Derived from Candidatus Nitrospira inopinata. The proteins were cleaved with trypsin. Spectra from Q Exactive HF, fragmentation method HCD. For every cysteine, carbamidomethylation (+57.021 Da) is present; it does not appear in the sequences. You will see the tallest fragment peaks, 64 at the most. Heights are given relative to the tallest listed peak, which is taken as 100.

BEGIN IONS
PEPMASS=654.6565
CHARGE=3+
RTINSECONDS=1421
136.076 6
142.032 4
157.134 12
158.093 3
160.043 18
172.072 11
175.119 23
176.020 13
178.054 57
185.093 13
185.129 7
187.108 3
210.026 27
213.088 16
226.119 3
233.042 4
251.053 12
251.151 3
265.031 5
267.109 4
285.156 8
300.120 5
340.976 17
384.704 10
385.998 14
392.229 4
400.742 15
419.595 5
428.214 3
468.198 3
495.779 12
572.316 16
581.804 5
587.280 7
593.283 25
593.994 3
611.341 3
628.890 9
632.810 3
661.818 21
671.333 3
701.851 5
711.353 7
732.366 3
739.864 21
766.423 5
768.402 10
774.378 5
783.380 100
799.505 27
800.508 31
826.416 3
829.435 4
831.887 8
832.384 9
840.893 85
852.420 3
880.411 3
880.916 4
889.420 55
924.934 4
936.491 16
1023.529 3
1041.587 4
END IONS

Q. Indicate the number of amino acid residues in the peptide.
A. 18 amino acid residues.

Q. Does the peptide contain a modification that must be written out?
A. No reportable modification.

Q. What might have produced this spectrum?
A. LAPDSGVCGDRYVPQTAR (99%)

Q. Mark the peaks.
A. 783.380 y14++; 840.893 y15++; 889.420 y16++; 593.283 y16+++; 175.119 y1; 739.864 y13++; 661.818 y11++; 572.316 y5; 213.088 int PD; 185.093 int PD-CO; 495.779 y8++; 157.134 a2; 832.384 y15-NH3++; 831.887 y15-H2O++; 185.129 b2; 711.353 y12++; 136.076 immonium Y; 581.804 y10++; 774.378 y14-H2O++; 300.120 int PDS; 880.916 y16-H2O++ isotope; 924.934 y17++; 880.411 y16-H2O++; 226.119 int PQ; 158.093 y1-NH3